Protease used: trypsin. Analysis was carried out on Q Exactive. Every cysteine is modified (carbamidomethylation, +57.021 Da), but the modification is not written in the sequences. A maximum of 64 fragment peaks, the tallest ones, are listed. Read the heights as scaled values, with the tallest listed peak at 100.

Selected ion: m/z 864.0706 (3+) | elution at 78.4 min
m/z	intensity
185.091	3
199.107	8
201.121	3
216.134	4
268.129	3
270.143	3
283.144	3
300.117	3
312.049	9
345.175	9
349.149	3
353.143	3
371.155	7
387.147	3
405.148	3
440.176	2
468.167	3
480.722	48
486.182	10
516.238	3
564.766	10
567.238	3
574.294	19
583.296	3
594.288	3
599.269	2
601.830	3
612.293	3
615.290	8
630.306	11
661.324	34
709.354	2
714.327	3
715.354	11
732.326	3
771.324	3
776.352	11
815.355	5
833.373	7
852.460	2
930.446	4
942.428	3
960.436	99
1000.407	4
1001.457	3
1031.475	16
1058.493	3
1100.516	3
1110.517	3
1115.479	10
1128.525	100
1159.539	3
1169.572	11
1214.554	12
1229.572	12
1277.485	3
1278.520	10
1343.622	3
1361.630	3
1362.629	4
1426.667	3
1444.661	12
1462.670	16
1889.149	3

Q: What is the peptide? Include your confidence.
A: SKEPSTPGTDDVFTPAPSDSPSSQR, probability 0.99

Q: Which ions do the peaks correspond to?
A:
185.091,internal PS
199.107,b2-NH3
216.134,b2
270.143,internal TPA
300.117,internal PSD
345.175,b3
371.155,internal PGTD
387.147,internal PSDS
480.722,y9++
486.182,internal PGTDD
516.238,y10++
564.766,y11++
574.294,y5
599.269,b12-NH3++
612.293,b6-H2O
615.290,y12++
630.306,b6
661.324,y6
709.354,b7-H2O
776.352,y7
942.428,y9-H2O
960.436,y9
1031.475,y10
1110.517,y11-H2O
1115.479,b11
1128.525,y11
1214.554,b12
1229.572,y12
1343.622,b13-H2O
1361.630,b13
1362.629,b13 isotope
1444.661,b14-H2O
1462.670,b14